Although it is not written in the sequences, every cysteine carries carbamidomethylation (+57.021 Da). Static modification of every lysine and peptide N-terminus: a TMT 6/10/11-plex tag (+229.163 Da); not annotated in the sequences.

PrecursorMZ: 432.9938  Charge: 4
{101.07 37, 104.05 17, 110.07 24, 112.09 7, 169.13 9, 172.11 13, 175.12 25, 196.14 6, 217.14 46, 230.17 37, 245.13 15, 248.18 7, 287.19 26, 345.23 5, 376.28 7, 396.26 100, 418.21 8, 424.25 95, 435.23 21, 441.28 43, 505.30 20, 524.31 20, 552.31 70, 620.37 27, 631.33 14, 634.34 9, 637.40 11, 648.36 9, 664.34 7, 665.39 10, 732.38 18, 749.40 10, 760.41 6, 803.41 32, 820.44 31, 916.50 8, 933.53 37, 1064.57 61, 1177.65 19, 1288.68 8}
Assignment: GHQIMIATGRPYR, very high, 99%
Elemental formula: C73[13C]4H126N23[15N]O19S; Monoisotopic mass: 1727.9456 Da; Precursor error: +0.3 ppm; Explained intensity: 84%; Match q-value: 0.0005
Peak identities:
396.26  a2
424.25  b2
552.31  b3
1064.57  y9
217.14  int IM-28
933.53  y8
101.07  immonium Q
230.17  whole tag
803.41  y7-17
820.44  y7
287.19  b1
175.12  y1
110.07  immonium H
435.23  y3
524.31  a3
1177.65  y10
732.38  y6-17
104.05  immonium M
245.13  int IM
631.33  y5-17
637.40  a4
749.40  y6
665.39  b4
648.36  y5
916.50  y8-17
418.21  y3-17
1288.68  y11-17
112.09  immonium R-17

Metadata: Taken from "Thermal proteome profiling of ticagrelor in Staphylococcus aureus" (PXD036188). The sample originates from Staphylococcus aureus. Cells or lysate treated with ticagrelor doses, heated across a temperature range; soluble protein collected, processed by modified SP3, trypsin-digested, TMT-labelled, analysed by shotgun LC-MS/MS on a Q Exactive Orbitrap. The sample: tmt mix: ticagrelor doses and temperatures (2D thermal proteome profiling). Proteolysis: trypsin. The peptides were measured on Q Exactive.